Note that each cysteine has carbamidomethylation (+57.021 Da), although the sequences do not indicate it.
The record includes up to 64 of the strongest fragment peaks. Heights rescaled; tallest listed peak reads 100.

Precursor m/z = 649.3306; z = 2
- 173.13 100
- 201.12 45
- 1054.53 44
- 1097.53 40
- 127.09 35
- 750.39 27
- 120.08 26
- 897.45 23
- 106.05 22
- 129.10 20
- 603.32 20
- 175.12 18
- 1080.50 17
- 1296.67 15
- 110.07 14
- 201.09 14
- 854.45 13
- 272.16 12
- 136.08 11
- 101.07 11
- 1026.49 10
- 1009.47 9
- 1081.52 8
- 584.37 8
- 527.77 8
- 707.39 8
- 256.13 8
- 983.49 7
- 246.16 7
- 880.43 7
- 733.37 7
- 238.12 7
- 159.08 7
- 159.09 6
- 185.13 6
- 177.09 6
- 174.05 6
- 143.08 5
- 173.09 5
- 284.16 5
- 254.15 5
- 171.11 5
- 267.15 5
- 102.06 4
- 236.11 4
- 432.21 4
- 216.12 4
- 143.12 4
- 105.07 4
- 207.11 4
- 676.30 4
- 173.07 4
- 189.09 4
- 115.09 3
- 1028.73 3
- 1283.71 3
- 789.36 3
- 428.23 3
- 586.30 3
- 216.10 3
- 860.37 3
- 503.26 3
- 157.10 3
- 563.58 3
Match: TVAEFFGK(carb)EAR
Estimated probability: 90%
Theoretical neutral mass: 1296.6463 Da; Mass error: +0.3 ppm; Share of listed intensity explained: 54%; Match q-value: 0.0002; From protein: Chaperone protein DnaK (dnaK, Q9HV43); Protein's organism: Pseudomonas aeruginosa; Observed mass: 1296.647 Da
Peak assignments:
- 173.13 100 "a2"
- 201.12 45 "b2"
- 1054.53 44 "?"
- 1097.53 40 "y9"
- 127.09 35 "?"
- 750.39 27 "y6"
- 120.08 26 "F immonium"
- 897.45 23 "y7"
- 106.05 22 "?"
- 129.10 20 "?"
- 603.32 20 "y5"
- 175.12 18 "y1"
- 1080.50 17 "y9-NH3"
- 1296.67 15 "?"
- 110.07 14 "?"
- 201.09 14 "int. AE"
- 854.45 13 "?"
- 272.16 12 "b3"
- 136.08 11 "?"
- 101.07 11 "?"
- 1026.49 10 "y8"
- 1009.47 9 "y8-NH3"
- 1081.52 8 "?"
- 584.37 8 "?"
- 527.77 8 "?"
- 707.39 8 "?"
- 256.13 8 "?"
- 983.49 7 "?"
- 246.16 7 "y2"
- 880.43 7 "y7-NH3"
- 733.37 7 "y6-NH3"
- 238.12 7 "?"
- 159.08 7 "?"
- 159.09 6 "?"
- 185.13 6 "?"
- 177.09 6 "?"
- 174.05 6 "?"
- 143.08 5 "?"
- 173.09 5 "int. AE-CO"
- 284.16 5 "?"
- 254.15 5 "b3-H2O"
- 171.11 5 "int. VA"
- 267.15 5 "?"
- 102.06 4 "E immonium"
- 236.11 4 "?"
- 432.21 4 "?"
- 216.12 4 "?"
- 143.12 4 "int. VA-CO"
- 105.07 4 "?"
- 207.11 4 "?"
- 676.30 4 "?"
- 173.07 4 "?"
- 189.09 4 "?"
- 115.09 3 "?"
- 1028.73 3 "?"
- 1283.71 3 "?"
- 789.36 3 "?"
- 428.23 3 "?"
- 586.30 3 "y5-NH3"
- 216.10 3 "?"
- 860.37 3 "?"
- 503.26 3 "?"
- 157.10 3 "?"
- 563.58 3 "?"

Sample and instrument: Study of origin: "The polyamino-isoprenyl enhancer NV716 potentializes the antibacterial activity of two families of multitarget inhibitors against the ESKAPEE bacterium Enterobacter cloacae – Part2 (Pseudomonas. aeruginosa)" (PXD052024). The biological material was derived from Pseudomonas aeruginosa BWHPSA046. Sample details: strain: PAO1; material: total cell lysate; extract: streptavidin enrichment of desthiobiotin-clicked proteins. The proteins underwent trypsin digestion. Acquisition was done on Q Exactive Plus. The peak lists were processed by MaxQuant, which moves fragments of known charge to their 1+ m/z.